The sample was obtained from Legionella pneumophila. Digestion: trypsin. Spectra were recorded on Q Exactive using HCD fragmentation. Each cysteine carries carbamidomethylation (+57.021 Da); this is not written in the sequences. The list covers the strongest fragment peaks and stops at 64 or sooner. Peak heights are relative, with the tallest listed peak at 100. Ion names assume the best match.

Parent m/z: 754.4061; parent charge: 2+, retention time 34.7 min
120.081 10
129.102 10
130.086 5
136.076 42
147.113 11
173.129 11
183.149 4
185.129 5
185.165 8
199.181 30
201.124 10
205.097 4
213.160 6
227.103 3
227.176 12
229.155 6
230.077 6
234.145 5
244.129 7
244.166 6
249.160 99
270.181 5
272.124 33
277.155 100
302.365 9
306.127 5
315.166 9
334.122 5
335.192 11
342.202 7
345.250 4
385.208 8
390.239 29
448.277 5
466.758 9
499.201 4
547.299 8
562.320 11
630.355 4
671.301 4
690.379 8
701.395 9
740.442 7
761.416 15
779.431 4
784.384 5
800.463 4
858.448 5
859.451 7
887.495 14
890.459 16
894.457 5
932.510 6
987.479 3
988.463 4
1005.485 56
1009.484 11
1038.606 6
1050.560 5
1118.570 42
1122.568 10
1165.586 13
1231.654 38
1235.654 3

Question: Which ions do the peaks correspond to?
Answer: y(1)-H2O 129.102; y(1)-NH3 130.086; imm Y 136.076; y(1) 147.113; int(II-CO) 199.181; int(II) 227.176; y(2) 234.145; a(2) 249.160; b(2) 277.155; y(3) 335.192; int(IID) 342.202; b(3) 390.239; y(4) 448.277; y(5) 562.320; y(6) 690.379; y(7) 761.416; y(8) 890.459; y(9)-H2O 987.479; y(9)-NH3 988.463; y(9) 1005.485; y(10) 1118.570; y(11) 1231.654

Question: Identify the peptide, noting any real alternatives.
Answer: YIIIDEAQNLTSK
How sure: 99%

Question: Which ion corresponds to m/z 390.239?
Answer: Assignment for m/z 390.239: b(3), i.e. the first 3 residues (YII), charge 1+.

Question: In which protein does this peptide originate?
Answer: PhoH family protein (JBJ86_04090, A0A130YAS7), residues 386 to 398 (not unique: other genes encoding it, 3).

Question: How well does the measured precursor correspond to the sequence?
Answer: We calculate m/z 754.4038, so the error is +3.1 ppm.

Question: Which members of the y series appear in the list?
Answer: y1, y2, y3, y4, y5, y6, y7, y8, y9, y10 and y11.